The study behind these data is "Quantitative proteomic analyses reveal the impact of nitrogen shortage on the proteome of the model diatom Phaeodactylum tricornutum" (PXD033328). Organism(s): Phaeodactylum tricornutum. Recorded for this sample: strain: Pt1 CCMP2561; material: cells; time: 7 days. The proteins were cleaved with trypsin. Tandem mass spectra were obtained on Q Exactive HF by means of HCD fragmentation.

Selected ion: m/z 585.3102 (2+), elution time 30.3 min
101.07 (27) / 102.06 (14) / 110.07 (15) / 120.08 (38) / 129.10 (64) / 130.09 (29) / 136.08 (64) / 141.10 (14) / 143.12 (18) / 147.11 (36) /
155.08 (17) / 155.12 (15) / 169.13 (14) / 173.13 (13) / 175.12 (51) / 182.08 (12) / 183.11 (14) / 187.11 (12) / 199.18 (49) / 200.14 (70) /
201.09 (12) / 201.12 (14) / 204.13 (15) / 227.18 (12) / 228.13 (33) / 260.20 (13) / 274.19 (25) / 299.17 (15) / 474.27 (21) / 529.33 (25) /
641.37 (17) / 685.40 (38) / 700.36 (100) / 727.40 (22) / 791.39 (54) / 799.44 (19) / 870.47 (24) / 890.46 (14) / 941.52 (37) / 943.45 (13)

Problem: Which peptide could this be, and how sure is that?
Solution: LLQDPEAEVR
Conf.: 0.99
Also possible: none in contention

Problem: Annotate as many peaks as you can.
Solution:
101.07 → Imm-Q
102.06 → Imm-E
175.12 → y(1)
199.18 → a(2)
227.18 → b(2)
274.19 → y(2)
474.27 → y(4)
700.36 → y(6)
943.45 → y(8)